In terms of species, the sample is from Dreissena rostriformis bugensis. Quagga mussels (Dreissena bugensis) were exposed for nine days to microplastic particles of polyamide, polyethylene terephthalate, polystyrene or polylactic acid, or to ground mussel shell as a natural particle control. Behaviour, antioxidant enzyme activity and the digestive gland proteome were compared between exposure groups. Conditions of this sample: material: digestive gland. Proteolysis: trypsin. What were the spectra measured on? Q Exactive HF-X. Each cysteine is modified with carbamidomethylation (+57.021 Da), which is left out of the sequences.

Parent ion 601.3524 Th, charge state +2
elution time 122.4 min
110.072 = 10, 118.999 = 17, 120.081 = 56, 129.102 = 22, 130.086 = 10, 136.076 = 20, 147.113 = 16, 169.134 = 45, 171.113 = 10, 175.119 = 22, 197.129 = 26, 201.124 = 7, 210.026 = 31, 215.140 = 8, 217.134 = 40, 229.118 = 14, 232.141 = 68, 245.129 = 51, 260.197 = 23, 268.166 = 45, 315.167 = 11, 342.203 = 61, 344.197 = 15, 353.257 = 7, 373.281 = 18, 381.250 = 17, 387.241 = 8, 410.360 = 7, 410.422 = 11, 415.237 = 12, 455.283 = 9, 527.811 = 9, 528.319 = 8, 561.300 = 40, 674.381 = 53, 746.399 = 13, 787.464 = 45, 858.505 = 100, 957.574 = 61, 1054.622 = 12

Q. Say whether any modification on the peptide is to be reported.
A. Nope.

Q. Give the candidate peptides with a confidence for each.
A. FPVALITLDGR (99%)

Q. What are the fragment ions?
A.
- 175.119: y(1)
- 232.141: y(2)
- 561.300: y(5)
- 674.381: y(6)
- 787.464: y(7)
- 858.505: y(8)
- 957.574: y(9)
- 1054.622: y(10)
- 527.811: y(10)++
- 245.129: b(2)
- 344.197: b(3)
- 415.237: b(4)
- 528.319: b(5)
- 217.134: a(2)
- 387.241: a(4)
- 169.134: PV-CO internal
- 171.113: VA internal
- 197.129: PV internal
- 201.124: LD-CO internal
- 215.140: IT internal
- 229.118: LD internal
- 268.166: PVA internal
- 381.250: PVAL internal
- 120.081: F immonium

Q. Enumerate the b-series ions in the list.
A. b2, b3, b4 and b5.

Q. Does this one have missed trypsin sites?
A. Zero.

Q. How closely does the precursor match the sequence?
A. With a calculated m/z of 601.3506, the error comes to +3.0 ppm.